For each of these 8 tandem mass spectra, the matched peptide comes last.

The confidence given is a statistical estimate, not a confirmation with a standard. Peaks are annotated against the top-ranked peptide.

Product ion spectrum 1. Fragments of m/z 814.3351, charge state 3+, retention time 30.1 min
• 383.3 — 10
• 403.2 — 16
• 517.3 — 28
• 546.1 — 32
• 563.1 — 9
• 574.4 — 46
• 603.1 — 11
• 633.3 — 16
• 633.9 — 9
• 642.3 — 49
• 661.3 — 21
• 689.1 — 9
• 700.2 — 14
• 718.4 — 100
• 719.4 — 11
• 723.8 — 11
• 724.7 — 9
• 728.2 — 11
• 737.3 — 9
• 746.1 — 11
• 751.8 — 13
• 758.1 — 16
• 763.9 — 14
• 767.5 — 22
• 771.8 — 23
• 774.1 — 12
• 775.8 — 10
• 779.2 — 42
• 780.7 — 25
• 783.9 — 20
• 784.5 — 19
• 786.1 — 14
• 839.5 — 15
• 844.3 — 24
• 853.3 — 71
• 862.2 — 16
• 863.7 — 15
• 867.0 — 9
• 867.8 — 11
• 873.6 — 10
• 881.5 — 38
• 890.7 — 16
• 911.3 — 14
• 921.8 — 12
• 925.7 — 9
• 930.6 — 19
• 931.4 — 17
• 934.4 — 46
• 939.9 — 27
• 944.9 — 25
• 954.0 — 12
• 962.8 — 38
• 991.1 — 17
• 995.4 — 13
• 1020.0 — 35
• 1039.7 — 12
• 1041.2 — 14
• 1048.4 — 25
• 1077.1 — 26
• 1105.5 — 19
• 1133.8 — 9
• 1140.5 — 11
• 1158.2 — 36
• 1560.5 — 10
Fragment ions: {"y5": 403.2, "y10": 881.5, "b12++": 737.3, "b13": 1560.5, "b13++": 780.7, "b15++": 867.8, "b16++": 911.3, "b18++": 1020.0, "b19++": 1048.4, "b20++": 1077.1, "b21++": 1105.5, "b22++": 1133.8, "b7-NH3": 862.2, "b13-H2O++": 771.8}
First choice: [+42.0106]-MSC[+57.0215]RQSSSSFWSSSSSC[+57.0215]GGGGGR
Probability: 90%
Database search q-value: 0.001
Residues the ladder does not order: M1-S12, C17-G18

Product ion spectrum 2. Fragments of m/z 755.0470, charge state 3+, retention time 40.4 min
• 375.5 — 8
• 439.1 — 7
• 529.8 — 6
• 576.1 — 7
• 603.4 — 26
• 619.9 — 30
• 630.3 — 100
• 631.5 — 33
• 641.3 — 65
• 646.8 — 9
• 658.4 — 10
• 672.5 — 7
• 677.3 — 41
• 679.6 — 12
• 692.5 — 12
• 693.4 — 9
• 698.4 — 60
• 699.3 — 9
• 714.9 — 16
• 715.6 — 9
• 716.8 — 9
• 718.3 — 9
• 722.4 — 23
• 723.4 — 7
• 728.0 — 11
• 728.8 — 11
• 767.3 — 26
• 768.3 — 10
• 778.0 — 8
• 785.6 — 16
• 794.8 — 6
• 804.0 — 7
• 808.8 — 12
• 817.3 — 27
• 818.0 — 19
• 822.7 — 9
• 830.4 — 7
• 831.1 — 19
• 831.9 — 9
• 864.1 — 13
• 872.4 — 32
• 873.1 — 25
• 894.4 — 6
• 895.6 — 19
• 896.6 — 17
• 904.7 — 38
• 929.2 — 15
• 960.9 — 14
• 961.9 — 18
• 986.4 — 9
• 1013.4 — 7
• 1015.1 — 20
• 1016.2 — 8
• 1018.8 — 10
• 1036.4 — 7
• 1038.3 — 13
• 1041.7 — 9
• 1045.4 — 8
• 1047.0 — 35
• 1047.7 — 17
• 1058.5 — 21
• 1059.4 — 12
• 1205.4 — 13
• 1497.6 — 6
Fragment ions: {"y5": 630.3, "y6": 767.3, "y13++": 831.1, "y14++": 904.7, "y15++": 960.9, "y15+++": 641.3, "y16++": 1018.8, "y16+++": 679.6, "y17++": 1047.0, "y17+++": 698.4, "b14++": 817.3, "b18++": 1045.4, "b14-NH3++ or b14-H2O++": 808.8, "y7 or y14-H2O++": 895.6, "y8 or b10": 1058.5, "y5 isotope": 631.5, "y6 isotope": 768.3}
First choice: GLGDIM[+15.9949]NNKVFYQHPNLMR
Probability: 99%
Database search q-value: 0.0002
Residues the ladder does not order: G1-L2, N7-Q13, P15-M18

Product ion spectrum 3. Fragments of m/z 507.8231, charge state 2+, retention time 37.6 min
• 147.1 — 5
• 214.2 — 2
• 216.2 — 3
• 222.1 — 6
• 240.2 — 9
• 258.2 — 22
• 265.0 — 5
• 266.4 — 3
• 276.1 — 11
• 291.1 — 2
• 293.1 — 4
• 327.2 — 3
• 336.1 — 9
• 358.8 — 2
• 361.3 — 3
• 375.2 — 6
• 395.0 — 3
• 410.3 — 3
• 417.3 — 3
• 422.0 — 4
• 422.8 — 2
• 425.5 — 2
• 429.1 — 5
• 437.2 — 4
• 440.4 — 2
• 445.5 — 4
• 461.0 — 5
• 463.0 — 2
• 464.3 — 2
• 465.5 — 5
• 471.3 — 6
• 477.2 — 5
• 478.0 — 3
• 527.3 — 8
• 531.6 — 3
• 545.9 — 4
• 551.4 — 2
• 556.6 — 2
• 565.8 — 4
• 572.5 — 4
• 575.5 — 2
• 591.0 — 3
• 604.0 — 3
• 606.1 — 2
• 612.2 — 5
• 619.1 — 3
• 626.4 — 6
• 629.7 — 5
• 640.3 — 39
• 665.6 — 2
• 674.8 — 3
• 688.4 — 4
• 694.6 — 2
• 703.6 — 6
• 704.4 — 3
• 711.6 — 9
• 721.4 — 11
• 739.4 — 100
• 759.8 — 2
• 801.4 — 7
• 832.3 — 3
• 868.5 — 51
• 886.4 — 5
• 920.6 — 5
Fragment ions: {"y1": 147.1, "y2": 276.1, "y3": 375.2, "y6": 688.4, "y7": 801.4, "b2": 214.2, "b3": 327.2, "b5": 527.3, "b6": 640.3, "b7": 739.4, "b8": 868.5, "y2-H2O": 258.2, "y4-NH3": 471.3, "b7-H2O": 721.4, "y6-H2O++ or y6-NH3++": 336.1}
First choice: GRLLSLVEK
Probability: 99%
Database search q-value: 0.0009
Residues the ladder does not order: G1-R2, L4-S5

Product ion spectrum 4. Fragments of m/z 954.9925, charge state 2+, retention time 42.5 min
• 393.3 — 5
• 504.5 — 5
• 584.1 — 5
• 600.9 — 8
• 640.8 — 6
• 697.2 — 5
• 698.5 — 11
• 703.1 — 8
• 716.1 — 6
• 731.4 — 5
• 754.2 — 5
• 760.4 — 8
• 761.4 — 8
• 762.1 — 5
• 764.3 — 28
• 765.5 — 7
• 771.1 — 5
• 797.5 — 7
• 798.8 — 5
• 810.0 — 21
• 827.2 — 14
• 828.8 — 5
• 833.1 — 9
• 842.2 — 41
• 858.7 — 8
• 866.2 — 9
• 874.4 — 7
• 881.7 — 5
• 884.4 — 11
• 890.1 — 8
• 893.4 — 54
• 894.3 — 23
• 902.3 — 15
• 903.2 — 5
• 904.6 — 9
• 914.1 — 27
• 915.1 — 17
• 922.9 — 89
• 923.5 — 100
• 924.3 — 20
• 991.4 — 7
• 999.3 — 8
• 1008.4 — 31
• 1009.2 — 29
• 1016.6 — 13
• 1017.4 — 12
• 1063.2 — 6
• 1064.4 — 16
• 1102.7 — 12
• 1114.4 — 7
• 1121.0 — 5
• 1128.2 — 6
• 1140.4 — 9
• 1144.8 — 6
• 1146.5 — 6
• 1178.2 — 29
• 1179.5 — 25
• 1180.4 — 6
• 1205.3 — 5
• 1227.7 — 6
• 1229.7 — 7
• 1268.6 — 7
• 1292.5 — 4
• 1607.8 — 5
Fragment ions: {"y6": 764.3, "y7": 893.4, "y8": 1008.4, "y14++": 842.2, "b6": 731.4, "b9": 1016.6, "y8-NH3": 991.4, "y14-H2O++": 833.1, "b8-NH3": 884.4, "b9-NH3": 999.3, "a7 or y13++": 760.4, "y6 isotope": 765.5, "y7 isotope": 894.3}
First choice: IIYNNLGIDEGAWM[+15.9949]KR
Probability: 90%
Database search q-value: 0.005
Residues the ladder does not order: Y3-L6, G7-I8, G11-R16

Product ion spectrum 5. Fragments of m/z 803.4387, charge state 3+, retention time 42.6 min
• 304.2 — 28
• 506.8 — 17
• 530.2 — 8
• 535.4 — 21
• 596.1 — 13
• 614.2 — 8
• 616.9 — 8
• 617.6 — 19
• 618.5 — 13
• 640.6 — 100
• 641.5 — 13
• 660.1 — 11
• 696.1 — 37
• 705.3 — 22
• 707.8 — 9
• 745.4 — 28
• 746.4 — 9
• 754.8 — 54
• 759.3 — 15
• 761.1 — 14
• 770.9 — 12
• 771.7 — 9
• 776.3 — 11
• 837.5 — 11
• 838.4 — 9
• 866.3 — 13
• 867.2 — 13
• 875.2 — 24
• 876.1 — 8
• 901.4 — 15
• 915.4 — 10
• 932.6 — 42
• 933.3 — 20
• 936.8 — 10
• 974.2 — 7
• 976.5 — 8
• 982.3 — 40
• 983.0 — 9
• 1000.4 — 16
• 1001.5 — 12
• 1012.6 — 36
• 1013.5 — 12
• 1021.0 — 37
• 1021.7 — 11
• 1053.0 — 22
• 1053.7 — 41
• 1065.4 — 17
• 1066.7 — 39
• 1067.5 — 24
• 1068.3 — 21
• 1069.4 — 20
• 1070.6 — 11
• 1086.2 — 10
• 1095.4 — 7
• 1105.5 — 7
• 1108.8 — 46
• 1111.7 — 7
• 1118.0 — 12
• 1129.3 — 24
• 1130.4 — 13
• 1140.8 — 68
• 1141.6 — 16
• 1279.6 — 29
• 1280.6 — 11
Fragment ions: {"y2": 304.2, "y4": 530.2, "y6": 745.4, "y8": 915.4, "y9": 1012.6, "y9++": 506.8, "y12": 1279.6, "y12++": 640.6, "y13++": 705.3, "y14++": 754.8, "y16++": 875.2, "y17++": 932.6, "y18++": 982.3, "y21++": 1140.8, "b8": 901.4, "b9": 1000.4, "b11++": 614.2, "b15++": 776.3, "b20++": 1053.0, "b21++": 1118.0, "y13-H2O++": 696.1, "b10-H2O": 1111.7, "b21-H2O++": 1108.8, "y6 isotope": 746.4, "b9 isotope": 1001.5, "y9 isotope": 1013.5, "y12 isotope": 1280.6}
First choice: KM[+15.9949]GLVDQLVEPLGPGIKSPEER
Probability: 99%
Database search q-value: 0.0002
Residues the ladder does not order: M2-L4, Q7-L8, L12-G13, K17-S18, P19-E20

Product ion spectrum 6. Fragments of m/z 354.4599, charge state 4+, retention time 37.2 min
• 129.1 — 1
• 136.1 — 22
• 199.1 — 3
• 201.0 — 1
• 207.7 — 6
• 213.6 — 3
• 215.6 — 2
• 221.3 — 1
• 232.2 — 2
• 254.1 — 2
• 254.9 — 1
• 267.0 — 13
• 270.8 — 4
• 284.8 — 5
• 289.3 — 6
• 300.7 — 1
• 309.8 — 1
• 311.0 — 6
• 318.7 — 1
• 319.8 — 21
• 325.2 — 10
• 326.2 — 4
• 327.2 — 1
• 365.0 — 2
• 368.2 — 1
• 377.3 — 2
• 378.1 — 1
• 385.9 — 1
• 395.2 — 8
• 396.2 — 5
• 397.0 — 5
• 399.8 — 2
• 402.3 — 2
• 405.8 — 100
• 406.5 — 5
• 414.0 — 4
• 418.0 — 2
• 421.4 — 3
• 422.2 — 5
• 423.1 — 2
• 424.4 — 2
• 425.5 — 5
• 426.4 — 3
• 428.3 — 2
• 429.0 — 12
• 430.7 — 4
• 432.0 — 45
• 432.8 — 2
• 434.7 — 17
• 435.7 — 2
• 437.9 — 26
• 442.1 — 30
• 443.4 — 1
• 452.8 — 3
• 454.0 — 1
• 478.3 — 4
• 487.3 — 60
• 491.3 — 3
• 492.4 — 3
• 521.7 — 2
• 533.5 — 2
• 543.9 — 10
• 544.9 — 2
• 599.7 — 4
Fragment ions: {"y6++": 377.3, "y8++": 487.3, "y8+++": 325.2, "y9++": 543.9, "y11+++": 434.7, "b4": 442.1, "y7++ or y10+++": 405.8, "imm Y": 136.1}
First choice: ISQLYGDLKHLK
Probability: 99%
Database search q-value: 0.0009
Residues the ladder does not order: S2-Q3, Y5-G6, D7-K12

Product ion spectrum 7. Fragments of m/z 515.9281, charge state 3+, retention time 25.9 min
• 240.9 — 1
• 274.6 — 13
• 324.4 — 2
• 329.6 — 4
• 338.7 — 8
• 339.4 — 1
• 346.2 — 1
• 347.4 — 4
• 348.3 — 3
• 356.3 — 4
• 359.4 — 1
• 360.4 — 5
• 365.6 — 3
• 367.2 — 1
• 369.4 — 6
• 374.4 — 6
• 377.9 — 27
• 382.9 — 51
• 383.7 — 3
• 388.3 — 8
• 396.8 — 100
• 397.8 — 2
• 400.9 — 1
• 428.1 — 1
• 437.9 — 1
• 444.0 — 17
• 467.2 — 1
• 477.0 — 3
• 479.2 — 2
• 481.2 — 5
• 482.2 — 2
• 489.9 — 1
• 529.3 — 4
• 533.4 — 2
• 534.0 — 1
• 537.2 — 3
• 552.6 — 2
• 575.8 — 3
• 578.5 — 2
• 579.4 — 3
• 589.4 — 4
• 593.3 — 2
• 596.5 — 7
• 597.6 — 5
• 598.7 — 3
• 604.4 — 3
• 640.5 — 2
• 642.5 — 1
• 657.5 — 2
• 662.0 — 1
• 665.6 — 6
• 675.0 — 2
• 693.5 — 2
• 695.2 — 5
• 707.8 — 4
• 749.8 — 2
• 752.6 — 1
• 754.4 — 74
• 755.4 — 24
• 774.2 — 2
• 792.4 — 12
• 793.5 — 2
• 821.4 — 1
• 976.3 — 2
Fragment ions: {"y3": 369.4, "y4": 529.3, "y5": 657.5, "y6": 754.4, "y6++": 377.9, "y11++": 665.6, "y11+++": 444.0, "b5": 596.5, "b6": 693.5, "b6++": 347.4, "b7": 792.4, "b7++": 396.8, "b10++": 589.4, "b5-NH3": 579.4, "y6 isotope": 755.4, "b7 isotope": 793.5}
First choice: SEHKNPVPQC[+57.0215]PPR
Probability: 99%
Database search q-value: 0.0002
Residues the ladder does not order: S1-E2, H3-N5, P11-R13

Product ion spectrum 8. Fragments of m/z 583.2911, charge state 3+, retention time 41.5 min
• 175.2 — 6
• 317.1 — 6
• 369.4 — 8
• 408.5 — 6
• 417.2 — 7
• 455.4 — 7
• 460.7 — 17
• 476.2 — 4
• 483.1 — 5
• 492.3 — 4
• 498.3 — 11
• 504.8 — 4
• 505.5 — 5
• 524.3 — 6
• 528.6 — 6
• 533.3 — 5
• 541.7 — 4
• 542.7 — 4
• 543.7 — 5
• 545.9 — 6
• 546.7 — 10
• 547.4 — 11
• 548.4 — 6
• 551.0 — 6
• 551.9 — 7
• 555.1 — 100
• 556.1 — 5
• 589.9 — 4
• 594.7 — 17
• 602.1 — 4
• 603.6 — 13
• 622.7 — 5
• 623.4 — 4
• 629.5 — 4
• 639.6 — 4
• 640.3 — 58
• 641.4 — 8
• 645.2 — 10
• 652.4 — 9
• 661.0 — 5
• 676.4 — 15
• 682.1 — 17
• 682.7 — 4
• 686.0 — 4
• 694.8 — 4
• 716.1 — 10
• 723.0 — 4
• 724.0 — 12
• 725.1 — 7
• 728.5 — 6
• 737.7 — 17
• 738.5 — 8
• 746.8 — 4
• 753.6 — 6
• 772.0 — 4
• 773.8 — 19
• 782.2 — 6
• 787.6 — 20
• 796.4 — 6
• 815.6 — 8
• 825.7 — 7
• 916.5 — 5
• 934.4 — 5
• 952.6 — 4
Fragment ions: {"y1": 175.2, "y5": 676.4, "y7++": 498.3, "y8++": 555.1, "b4": 369.4, "b6": 640.3, "b7": 753.6, "b8": 916.5, "b10++": 594.7, "b11++": 645.2, "b13++": 787.6, "y9-H2O++": 603.6, "b6-NH3": 623.4, "y10+++ or y3": 460.7, "y13+++ or y8-NH3++": 546.7, "b6 isotope": 641.4}
First choice: [-17.0265]-QGAERDLYRDTWVR
Probability: 99%
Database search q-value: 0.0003
Residues the ladder does not order: Q1-E4, R5-D6, W12-V13

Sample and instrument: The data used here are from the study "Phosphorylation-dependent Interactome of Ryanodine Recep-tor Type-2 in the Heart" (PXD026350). The sample analysed here came from Mus musculus. The study maps proteins that bind the cardiac ryanodine receptor RyR2 in mouse ventricles and asks how phosphorylation at serine 2814 changes these interactions. Wild-type ventricular lysates were pulled down with anti-RyR2 antibody, IgG isotype control or beads only. Parallel anti-RyR2 pull-downs were done from wild-type, S2814A (non-phosphorylatable) and S2814D (phosphomimetic) knock-in mice. The sample: material: heart ventricle lysate. Proteins were subjected to digestion with trypsin. The peptide ions were fragmented by CID; the mass spectrometer was LTQ Orbitrap Discovery. Fragment tolerance: 0.5 m/z.